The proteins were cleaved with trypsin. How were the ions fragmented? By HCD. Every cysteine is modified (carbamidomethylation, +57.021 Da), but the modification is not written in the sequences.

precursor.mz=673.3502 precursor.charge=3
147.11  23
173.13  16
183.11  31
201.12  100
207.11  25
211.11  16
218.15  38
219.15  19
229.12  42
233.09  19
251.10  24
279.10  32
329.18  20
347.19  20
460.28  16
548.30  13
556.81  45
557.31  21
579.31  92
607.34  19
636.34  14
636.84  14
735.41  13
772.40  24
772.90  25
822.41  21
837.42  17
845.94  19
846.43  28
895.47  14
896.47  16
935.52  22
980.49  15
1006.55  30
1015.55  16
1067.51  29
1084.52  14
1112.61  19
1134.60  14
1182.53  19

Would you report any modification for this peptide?
No, none.

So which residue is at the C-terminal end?
Lysine, K.

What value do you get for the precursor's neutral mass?
2017.029 Da, which is the difference m/z − 1.00728 multiplied by 3.

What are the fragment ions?
147.11 y1+; 218.15 y2+; 347.19 y3+; 460.28 y4+; 607.34 y5+; 735.41 y6+; 935.52 y8+; 1006.55 y9+; 1134.60 y10+; 636.34 y11++; 772.40 y14++; 845.94 y15++; 895.47 y16++; 229.12 b2+; 329.18 y3-H2O+; 837.42 y15-NH3++; 211.11 b2-H2O+; 201.12 a2+; 636.84 y11++ isotope; 772.90 y14++ isotope; 846.43 y15++ isotope

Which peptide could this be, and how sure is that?
EVVFTGNHQASIQFLEAK
Match confidence: secure
Likely interfering peptide: YDSGTGWPSFTK, charge 2, m/z 673.31; its peaks: 279.10 b2+; 579.31 y5+; 822.41 y7+; 980.49 y9+; 1067.51 y10+; 1182.53 y11+